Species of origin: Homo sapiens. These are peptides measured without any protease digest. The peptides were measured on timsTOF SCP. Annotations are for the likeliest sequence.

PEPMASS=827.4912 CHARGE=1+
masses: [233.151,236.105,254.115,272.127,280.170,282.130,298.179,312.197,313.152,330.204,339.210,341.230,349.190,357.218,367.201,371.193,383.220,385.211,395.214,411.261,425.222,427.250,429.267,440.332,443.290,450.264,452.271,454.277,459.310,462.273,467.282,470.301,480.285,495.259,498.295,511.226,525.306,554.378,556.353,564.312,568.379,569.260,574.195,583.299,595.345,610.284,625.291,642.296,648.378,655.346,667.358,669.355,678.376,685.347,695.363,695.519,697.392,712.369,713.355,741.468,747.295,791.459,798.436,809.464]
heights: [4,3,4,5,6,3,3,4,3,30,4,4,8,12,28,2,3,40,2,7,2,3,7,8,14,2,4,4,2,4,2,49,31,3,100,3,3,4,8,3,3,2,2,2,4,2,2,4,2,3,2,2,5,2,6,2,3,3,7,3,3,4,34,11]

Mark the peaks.
m/z 233.151: y2 +TL
m/z 330.204: y3 +P
m/z 443.290: y4 +L
m/z 272.127: b3 +SPS
m/z 385.211: b4 +L
m/z 498.295: b5 +L
m/z 595.345: b6 +P
m/z 312.197: y3-H2O
m/z 367.201: b4-H2O
m/z 480.285: b5-H2O
m/z 357.218: a4
m/z 470.301: a5
m/z 280.170: internal-PSL-H2O
m/z 298.179: internal-PSL
m/z 411.261: internal-PSLL

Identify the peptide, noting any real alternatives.
1. SPSLLPTL (prob. 98%)

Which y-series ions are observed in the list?
y2, y3 and y4.

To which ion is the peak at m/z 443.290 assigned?
The annotation at m/z 443.290 is y4, which stands for the last 4 residues (LPTL), charge 1+.

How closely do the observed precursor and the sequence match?
The error is +4.7 ppm, given a calculated m/z of 827.4873.

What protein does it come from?
Ubiquitin carboxyl-terminal hydrolase 30 (USP30, Q70CQ3), residues 408 to 415.